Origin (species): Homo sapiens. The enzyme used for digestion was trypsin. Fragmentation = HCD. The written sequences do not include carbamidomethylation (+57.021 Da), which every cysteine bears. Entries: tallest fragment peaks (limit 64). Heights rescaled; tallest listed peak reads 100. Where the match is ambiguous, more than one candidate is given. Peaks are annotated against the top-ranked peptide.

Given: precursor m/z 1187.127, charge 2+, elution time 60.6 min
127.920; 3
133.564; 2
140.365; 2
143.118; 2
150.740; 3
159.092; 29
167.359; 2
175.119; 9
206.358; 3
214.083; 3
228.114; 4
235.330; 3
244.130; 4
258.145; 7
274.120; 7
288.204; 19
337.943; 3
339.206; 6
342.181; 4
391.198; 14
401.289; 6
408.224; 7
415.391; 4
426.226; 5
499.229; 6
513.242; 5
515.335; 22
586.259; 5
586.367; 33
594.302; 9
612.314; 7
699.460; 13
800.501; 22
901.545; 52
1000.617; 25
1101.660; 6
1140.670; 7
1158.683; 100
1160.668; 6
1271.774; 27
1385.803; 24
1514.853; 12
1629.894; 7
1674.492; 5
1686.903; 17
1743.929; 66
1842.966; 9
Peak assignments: y1 = 175.119, y2 = 288.204, y3 = 401.289, y4 = 515.335, y5 = 586.367, y6 = 699.460, y7 = 800.501, y8 = 901.545, y9 = 1000.617, y10 = 1101.660, y11 = 1158.683, y12 = 1271.774, y13 = 1385.803, y14 = 1514.853, y15 = 1629.894, y16 = 1686.903, y17 = 1743.929, b3 = 258.145, y11-H2O = 1140.670, b5-H2O = 513.242, b6-H2O = 612.314, a2 = 143.118, int(SVG) = 244.130, int(SW) = 274.120, W immonium = 159.092
Best hit: GLSWSVGGDENIGTVTTLANILR [0.99]
Modifications: none
Chemical formula: C103H169N29O35
Monoisotopic mass: 2372.2336 Da
Bond coverage: 18 of 22
Residues the ladder does not order: G1-S3, W4-V6